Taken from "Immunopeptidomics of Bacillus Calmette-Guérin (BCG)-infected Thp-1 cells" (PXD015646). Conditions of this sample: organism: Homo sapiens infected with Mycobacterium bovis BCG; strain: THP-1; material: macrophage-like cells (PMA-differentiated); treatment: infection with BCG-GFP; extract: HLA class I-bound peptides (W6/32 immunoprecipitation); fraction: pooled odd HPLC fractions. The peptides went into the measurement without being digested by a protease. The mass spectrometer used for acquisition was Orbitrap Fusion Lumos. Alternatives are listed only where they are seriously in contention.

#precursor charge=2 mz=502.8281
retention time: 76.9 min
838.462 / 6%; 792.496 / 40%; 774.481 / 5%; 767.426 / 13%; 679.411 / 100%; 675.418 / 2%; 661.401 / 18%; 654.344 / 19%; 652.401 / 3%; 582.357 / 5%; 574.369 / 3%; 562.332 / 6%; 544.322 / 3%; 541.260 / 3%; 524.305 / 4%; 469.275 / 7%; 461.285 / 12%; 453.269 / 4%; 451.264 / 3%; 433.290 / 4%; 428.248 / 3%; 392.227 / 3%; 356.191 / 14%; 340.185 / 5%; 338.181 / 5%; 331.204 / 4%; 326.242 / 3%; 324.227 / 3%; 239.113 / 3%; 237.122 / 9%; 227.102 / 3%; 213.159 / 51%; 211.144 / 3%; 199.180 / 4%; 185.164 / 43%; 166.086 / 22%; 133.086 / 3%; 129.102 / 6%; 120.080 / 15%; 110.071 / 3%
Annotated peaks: y3 +HTV = 356.191 | y4 +L = 469.275 | y5 +L = 582.357 | y6 +P = 679.411 | y7 +I = 792.496 | b2 +VI = 213.159 | b3 +I = 326.242 | y3-H2O = 338.181 | y4-H2O = 451.264 | y6-H2O = 661.401 | y6-H2O++ = 331.204 | y7-H2O = 774.481 | a2 = 185.164 | internal IP = 211.144 | internal HT = 239.113 | internal IIP = 324.227 | internal PLLH = 461.285 | internal PLLHT = 562.332 | H immonium = 110.071
Top candidate: VIIPLLHTV
Chance of being right: 99%
Alternative assignments: n/a
Modifications: none
Elemental formula: C49H85N11O11
Precursor mass error: -1.3 ppm
Share of listed intensity explained: 70%
Backbone bonds with an ion: 5 of 8
Source protein: Phosphoinositide 3-kinase regulatory subunit 6 (PIK3R6, Q5UE93)
Position in protein: 72-80
Measured neutral mass: 1003.642 Da
Order not shown by the fragments: V1-I2, H7-V9